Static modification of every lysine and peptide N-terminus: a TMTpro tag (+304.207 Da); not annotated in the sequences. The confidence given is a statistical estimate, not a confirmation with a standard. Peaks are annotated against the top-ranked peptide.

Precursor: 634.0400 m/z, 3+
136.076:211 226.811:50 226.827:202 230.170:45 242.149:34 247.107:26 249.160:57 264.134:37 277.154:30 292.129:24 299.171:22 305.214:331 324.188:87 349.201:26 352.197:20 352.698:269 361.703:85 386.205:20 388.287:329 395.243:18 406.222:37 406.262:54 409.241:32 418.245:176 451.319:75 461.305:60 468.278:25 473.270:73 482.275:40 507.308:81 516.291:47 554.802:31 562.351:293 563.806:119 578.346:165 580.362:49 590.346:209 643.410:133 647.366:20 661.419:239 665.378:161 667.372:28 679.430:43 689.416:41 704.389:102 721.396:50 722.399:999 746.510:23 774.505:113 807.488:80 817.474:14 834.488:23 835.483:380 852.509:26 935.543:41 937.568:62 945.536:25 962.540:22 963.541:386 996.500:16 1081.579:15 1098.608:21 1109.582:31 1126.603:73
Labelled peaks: nothing assigned
Best match: unidentified
Precursor neutral mass: 1899.098 Da

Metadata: Digest: trypsin. Note that the instrument was Orbitrap Fusion Lumos.